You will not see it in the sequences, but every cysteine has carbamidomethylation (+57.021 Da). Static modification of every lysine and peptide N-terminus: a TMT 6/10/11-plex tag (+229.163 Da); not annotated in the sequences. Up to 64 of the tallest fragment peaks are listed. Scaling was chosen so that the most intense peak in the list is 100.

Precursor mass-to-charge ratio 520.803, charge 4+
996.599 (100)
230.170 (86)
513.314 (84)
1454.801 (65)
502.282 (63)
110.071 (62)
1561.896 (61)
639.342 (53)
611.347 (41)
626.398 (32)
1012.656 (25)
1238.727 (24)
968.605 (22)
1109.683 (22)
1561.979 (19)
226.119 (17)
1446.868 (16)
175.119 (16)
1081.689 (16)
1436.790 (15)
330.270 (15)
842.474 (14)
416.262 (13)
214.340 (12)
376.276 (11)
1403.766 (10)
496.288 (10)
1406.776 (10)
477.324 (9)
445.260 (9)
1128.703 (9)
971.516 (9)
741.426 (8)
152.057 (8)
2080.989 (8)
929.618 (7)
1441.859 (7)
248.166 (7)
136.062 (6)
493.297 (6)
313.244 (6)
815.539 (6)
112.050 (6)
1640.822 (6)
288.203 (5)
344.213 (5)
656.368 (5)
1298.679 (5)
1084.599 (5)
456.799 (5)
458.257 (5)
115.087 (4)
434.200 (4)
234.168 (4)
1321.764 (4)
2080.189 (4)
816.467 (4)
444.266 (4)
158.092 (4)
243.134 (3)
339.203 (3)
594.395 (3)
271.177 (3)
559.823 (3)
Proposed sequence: NTGHKIETDLPQIR (0.99)
PTMs: only the fixed ones
Molecular formula: C85[13C]8H156N24[15N]2O27
Theoretical neutral mass: 2079.1842 Da
Share of listed intensity explained: 78%
Backbone bonds with an ion: 13 of 13
Source protein: Sister chromatid cohesion protein PDS5 homolog A (PDS5A, Q29RF7)
Organism: Homo sapiens
Stretches of unproven order: none
Assigned peaks:
- imm. H, 110.071
- y1-NH3, 158.092
- y1, 175.119
- int. PQ, 226.119
- cleaved tag, 230.170
- int. IE, 243.134
- y2-NH3, 271.177
- y2, 288.203
- int. LPQ, 339.203
- b1, 344.213
- y3, 416.262
- b2, 445.260
- y4-NH3, 496.288
- b3, 502.282
- y4, 513.314
- a4, 611.347
- y5, 626.398
- b4, 639.342
- y6, 741.426
- y7, 842.474
- a5, 968.605
- y8, 971.516
- b5, 996.599
- a6, 1081.689
- y9, 1084.599
- b6, 1109.683
- b7, 1238.727
- b8-H2O, 1321.764
- b9-H2O, 1436.790
- y10, 1441.859
- b9, 1454.801
- y11-NH3, 1561.896
- prec, 2080.189

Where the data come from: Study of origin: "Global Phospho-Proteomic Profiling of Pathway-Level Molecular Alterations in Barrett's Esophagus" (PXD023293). Species: Homo sapiens. Sample details: material: esophageal biopsy; multiplexed: Barrett's esophagus, paired adjacent normal and non-Barrett's control biopsies. The peptides result from digestion with trypsin. The peptides were measured on Q Exactive HF-X. These are deconvoluted peaks, so an ion of higher charge, the precursor included, can appear at its 1+ m/z.